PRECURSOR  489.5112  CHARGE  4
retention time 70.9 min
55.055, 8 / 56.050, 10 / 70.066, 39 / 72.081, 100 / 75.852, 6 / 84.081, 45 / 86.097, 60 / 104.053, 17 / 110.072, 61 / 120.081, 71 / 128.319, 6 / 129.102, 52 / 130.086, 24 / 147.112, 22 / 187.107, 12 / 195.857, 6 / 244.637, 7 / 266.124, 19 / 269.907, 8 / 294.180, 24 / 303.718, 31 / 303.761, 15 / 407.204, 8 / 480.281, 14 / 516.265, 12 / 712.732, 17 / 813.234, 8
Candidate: HQLHMEKPFLDVSVFK (0.90)
Modifications: none; Formula: C91H139N23O23S; Precursor mass error: +1.1 ppm; Explained intensity: 82%; Protein match: MFS family (AraJ) (FTRO_0070430, A0A3F3HCB3)
Peak annotations: 70.066 [imm(P)], 72.081 [imm(V)], 84.081 [imm(K-NH3)], 86.097 [imm(L/I)], 104.053 [imm(M)], 110.072 [imm(H)], 120.081 [imm(F)], 129.102 [y1-H2O], 130.086 [y1-NH3], 147.112 [y1], 187.107 [int(VS)], 266.124 [b2], 294.180 [y2], 480.281 [y4], 516.265 [b4]

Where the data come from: The biological material was derived from Fructobacillus tropaeoli. The sample: strain: CRL 2034; material: cell-free extract; medium: MRSf; time: 24 h growth; extract: size-exclusion chromatography selenium peak fraction, trypsin digest. Peptides were produced with trypsin as the protease. Spectra were acquired by HCD fragmentation; the instrument was Q Exactive HF.